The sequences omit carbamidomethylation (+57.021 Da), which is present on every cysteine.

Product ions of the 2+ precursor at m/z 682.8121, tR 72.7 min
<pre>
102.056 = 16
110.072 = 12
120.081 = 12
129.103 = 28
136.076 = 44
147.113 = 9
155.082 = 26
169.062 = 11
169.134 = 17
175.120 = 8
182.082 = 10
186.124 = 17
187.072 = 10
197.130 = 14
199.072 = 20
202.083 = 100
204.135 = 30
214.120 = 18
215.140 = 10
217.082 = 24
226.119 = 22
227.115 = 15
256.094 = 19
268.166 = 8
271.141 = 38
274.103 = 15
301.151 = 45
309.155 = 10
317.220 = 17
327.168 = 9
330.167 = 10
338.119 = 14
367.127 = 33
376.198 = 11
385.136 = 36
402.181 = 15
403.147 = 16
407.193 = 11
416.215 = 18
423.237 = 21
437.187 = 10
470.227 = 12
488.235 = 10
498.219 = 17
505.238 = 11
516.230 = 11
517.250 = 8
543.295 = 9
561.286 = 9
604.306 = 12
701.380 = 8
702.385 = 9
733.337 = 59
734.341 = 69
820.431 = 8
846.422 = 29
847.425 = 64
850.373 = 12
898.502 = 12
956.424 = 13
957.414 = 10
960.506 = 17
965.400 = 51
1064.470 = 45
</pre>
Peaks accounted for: 175.120 y1 +R, 376.198 y3 +SN, 505.238 y4 +E, 604.306 y5 +V, 850.373 y7 +DM, 965.400 y8 +D, 1064.470 y9 +V, 202.083 b2 +SN, 301.151 b3 +V, 498.219 b5-NH3, 102.056 Imm-E
Best match: SNVVDDMVESNR (confidence 99%)
Calculated mass: 1363.6038 Da | Error: +4.3 ppm | Explained intensity: 25% | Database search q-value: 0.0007 | From protein: Inositol-3-phosphate synthase (NEMVEDRAFT_v1g229609, A7S7W6) | Residues: 355-366 | Organism: Nematostella vectensis | Observed mass: 1363.610 Da
Another precursor seems to contribute: EGSEIIGDEDLGK [z=2] - 147.113 y1, 187.072 b2, 204.135 y2, 274.103 b3, 317.220 y3, 403.147 b4, 516.230 b5, 561.286 y5, 733.337 y7, 846.422 y8

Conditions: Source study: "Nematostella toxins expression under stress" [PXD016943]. The sample material stems from Nematostella vectensis. Conditions of this sample: material: whole polyps (3 females pooled); strain: North Carolina population; treatment: control (20 °C, normal conditions). Digestion protease: trypsin. Acquisition: HCD on Q Exactive.